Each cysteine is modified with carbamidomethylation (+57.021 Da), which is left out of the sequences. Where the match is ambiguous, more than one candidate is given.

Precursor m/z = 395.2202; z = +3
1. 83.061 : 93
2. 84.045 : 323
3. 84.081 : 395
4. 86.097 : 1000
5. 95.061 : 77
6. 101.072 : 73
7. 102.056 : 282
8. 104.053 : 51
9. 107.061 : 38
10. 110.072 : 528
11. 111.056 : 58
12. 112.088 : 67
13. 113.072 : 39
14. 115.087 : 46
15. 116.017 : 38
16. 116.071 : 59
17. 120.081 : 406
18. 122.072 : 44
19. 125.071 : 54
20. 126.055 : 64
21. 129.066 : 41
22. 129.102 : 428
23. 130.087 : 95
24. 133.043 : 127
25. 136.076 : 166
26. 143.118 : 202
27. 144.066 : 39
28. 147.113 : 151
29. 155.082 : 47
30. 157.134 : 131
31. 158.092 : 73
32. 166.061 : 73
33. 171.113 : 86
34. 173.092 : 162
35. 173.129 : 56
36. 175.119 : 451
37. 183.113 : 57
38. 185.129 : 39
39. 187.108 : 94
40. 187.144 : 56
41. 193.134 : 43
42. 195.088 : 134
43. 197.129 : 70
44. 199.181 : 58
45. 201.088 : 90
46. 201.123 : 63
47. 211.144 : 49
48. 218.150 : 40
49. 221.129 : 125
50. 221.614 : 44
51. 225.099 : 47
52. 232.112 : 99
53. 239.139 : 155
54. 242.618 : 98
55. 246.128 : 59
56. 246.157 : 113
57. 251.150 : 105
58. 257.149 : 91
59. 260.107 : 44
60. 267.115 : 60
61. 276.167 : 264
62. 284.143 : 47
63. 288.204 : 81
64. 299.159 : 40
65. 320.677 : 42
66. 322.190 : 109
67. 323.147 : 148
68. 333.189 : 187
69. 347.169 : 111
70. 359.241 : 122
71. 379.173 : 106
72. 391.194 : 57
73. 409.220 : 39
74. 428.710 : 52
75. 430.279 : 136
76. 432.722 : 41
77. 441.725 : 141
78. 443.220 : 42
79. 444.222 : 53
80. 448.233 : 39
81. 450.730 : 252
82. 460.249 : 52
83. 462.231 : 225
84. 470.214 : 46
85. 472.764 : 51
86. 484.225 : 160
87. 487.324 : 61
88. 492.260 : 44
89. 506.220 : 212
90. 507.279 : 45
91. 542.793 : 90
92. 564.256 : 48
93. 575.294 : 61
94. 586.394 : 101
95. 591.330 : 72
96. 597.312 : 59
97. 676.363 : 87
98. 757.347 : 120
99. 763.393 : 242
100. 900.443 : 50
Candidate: VAIHSTLESAR
Estimated probability: 99%
Modifications: none | Formula: C50H86N16O17 | Explained intensity: 39% | Bond coverage: 9 of 10 | Order taken from the database: T6-L7
Annotated peaks:
84.05	immonium E-H2O
86.10	immonium L/I
102.06	immonium E
110.07	immonium H
112.09	immonium R-NH3
143.12	a2
158.09	y1-NH3
171.11	b2
175.12	y1
246.16	y2
322.19	internal AIH
333.19	y3
409.22	internal AIHS
441.73	y8-H2O(2+)
444.22	y4-H2O
450.73	y8(2+)
462.23	y4
507.28	y9(2+)
542.79	y10(2+)
591.33	b6-H2O
676.36	y6
763.39	y7
Another precursor seems to contribute: GHQFSCVCLHGDR, charge 4, m/z 393.93; its peaks: b2 195.09, b3 323.15, y3 347.17, b4 470.21, y4 484.23, y5 597.31, y6 757.35

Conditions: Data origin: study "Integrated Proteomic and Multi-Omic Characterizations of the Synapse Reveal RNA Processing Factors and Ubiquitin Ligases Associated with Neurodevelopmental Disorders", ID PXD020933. The study's record names Homo sapiens and Mus musculus. Conditions of this sample: strain: hiPSC-derived induced neurons; material: induced neurons; time: 3 weeks; extract: postsynaptic density fraction. Protein digestion was performed with trypsin. The peptide ions were fragmented by HCD; the mass spectrometer was Q Exactive.